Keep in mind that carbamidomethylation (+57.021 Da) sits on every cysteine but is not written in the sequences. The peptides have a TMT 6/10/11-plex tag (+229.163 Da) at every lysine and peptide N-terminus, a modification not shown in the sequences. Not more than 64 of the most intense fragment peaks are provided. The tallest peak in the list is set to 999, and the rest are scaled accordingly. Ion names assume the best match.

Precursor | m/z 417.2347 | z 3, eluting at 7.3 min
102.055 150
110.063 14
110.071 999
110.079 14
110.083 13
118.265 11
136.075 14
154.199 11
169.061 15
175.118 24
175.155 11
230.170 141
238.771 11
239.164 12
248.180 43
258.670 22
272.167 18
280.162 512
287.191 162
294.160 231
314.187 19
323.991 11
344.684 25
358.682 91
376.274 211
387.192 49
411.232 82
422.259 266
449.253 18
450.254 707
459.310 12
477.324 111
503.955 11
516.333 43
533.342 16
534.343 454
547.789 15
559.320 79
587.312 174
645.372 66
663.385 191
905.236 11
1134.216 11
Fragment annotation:
- 102.06: Imm-E
- 110.07: Imm-H
- 136.08: Imm-Y
- 230.17: tag ion
- 239.16: y2^2+
- 258.67: y3-18^2+
- 287.19: b1
- 294.16: b3^2+
- 358.68: b4^2+
- 376.27: y1
- 387.19: b5^2+
- 411.23: precursor-18^3+
- 422.26: a2
- 450.25: b2
- 459.31: y2-18
- 477.32: y2
- 516.33: y3-18
- 534.34: y3
- 559.32: a3
- 587.31: b3
- 645.37: y4-18
- 663.39: y4
What it could be:
1) GYHEGTK - 99%
Mods: only the fixed ones
Molecular formula: C50[13C]8H90N12[15N]2O16
Calculated monoisotopic mass: 1248.6868 Da
Share of listed intensity explained: 84%
Backbone bonds with an ion: 6 of 6
Protein: S-adenosylmethionine synthase (metK, A0A3T1CEF6)
Protein's organism: Qipengyuania flava
Precursor neutral mass: 1248.682 Da

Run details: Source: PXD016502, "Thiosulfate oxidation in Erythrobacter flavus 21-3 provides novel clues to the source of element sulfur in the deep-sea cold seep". Species sampled: Qipengyuania flava. The study asks how the cold-seep bacterium Erythrobacter flavus 21-3, which lacks the Sox complex, oxidises thiosulfate and makes zero-valent sulfur. TMT proteomics compared cells grown in 2216E medium with or without 40 mM thiosulfate, harvested at 18 h and 36 h, in three biological replicates. Candidate genes were then tested with knockout mutants. Cells lysed in 8 M urea with sonication, reduced, alkylated and digested with trypsin; TMT labelled; high-pH reversed-phase fractionation into 18 fractions; nanoLC-MS/MS on a Q Exactive Plus with an EASY-nLC 1000. The sample: strain: 21-3; genome: CP032228; material: cells; genotype: wild type; medium: 2216E marine broth in artificial seawater. Proteins were cut into peptides with trypsin. Note that the data were acquired on Q Exactive Plus with HCD fragmentation.